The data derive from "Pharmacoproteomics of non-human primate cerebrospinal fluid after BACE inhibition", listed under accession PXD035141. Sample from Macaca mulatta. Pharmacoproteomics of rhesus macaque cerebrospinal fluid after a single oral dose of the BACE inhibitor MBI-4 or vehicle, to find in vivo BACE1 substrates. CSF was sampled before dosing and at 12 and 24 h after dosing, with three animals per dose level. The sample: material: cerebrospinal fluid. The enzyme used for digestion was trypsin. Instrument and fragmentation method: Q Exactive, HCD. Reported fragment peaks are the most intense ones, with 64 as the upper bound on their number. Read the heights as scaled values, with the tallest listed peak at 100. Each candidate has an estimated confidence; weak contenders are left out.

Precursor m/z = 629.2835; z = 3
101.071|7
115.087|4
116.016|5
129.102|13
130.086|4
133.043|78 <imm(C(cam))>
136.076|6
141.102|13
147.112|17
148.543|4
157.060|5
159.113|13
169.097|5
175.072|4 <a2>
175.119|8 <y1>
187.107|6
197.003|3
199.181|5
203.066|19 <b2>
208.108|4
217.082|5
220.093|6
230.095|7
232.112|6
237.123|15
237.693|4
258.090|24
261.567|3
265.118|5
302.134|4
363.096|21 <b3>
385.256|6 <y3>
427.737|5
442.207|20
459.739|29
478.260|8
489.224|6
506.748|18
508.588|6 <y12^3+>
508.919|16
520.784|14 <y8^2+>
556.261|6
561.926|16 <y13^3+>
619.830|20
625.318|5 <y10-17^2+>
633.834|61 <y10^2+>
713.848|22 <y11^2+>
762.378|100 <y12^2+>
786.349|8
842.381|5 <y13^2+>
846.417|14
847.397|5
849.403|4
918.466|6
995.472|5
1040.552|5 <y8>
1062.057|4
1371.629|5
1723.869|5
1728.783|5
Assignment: SDC(cam)PC(cam)PEPELC(cam)RPIR
Estimated confidence: confident, 99%
Mods: carbamidomethylation on C3, carbamidomethylation on C5 and carbamidomethylation on C11
Molecular formula: C76H124N24O26S3
Precursor mass error: +0.3 ppm
Matched intensity: 49%
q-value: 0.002
Protein's organism: Macaca mulatta
Precursor neutral mass: 1884.829 Da
Peptide ends: one end was not made by the enzyme
Order not fixed by the main ion series: S1-D2, P6-E7, P8-R12, P13-I14